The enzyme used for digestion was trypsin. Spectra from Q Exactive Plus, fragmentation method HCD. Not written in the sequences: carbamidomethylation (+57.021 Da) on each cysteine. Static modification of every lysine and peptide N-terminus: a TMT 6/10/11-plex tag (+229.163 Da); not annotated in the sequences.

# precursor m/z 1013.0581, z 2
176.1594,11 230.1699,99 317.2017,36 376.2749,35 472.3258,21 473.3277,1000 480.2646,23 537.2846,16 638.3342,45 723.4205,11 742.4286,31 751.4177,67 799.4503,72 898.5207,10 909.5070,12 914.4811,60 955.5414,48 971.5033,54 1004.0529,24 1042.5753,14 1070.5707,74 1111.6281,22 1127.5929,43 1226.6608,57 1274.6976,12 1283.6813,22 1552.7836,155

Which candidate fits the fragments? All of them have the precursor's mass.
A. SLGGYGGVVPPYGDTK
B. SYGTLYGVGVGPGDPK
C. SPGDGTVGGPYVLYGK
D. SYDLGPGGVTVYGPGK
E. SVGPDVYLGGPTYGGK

Answer: B
Matched b and y ions by option: 2 for A, 20 for B, 2 for C, 3 for D and 2 for E.

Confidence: 0.99
Ion assignments:
230.1699,cleaved tag
317.2017,b1
376.2749,y1
473.3277,y2
480.2646,b2
537.2846,b3
638.3342,b4
723.4205,a5
742.4286,y5
751.4177,b5
799.4503,y6
898.5207,y7
914.4811,b6
955.5414,y8
971.5033,b7
1004.0529,precursor-H2O^2
1042.5753,a8
1070.5707,b8
1111.6281,y10
1127.5929,b9
1226.6608,b10
1274.6976,y11
1283.6813,b11
1552.7836,b14